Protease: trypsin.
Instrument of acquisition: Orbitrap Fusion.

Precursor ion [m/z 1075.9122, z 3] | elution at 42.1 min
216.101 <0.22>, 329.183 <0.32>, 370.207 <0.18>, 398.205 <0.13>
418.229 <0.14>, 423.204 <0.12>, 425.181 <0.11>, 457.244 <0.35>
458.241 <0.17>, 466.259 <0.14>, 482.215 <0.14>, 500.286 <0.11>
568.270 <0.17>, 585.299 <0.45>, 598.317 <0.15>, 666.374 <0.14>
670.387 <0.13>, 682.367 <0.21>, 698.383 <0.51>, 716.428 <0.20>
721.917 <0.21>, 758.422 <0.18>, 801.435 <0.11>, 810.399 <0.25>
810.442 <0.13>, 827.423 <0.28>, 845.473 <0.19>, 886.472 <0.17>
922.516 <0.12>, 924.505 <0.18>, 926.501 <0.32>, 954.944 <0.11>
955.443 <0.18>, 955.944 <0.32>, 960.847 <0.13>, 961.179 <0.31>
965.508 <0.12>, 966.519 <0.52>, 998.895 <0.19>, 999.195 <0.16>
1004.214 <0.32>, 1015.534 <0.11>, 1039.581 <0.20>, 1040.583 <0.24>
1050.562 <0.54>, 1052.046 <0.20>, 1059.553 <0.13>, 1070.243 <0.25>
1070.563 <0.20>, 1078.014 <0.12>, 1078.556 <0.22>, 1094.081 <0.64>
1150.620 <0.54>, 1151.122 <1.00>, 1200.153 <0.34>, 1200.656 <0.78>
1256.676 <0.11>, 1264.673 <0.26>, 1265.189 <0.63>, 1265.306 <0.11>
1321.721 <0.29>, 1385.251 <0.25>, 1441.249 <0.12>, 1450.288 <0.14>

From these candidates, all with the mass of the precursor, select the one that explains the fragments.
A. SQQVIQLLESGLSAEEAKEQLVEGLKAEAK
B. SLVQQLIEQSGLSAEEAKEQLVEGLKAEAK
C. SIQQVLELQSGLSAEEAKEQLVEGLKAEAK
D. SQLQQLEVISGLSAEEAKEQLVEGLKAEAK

D - SQLQQLEVISGLSAEEAKEQLVEGLKAEAK. Counting the matched b and y ions gives 10 for A, 9 for B, 12 for C and 20 for D.

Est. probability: 99%
Peak annotations: [(1151.122, "y22++ isotope"), (1200.656, "y23++ isotope"), (1094.081, "y21++"), (1150.620, "y22++"), (1050.562, "y20++"), (966.519, "y27+++"), (698.383, "b6+"), (585.299, "b5+"), (457.244, "b4+"), (1200.153, "y23++"), (329.183, "b3+"), (1004.214, "y28+++"), (926.501, "b8+"), (827.423, "b7+"), (1264.673, "y24++"), (1385.251, "y26++"), (810.399, "b7-NH3+"), (1070.243, "prec-NH3+++"), (1040.583, "b9+ isotope"), (216.101, "b2+"), (721.917, "y13++"), (716.428, "y7+"), (1039.581, "b9+"), (845.473, "y8+"), (370.207, "int. QLQ"), (886.472, "y16++"), (568.270, "b5-NH3+"), (418.229, "y4+"), (670.387, "a6+"), (965.508, "y18++")]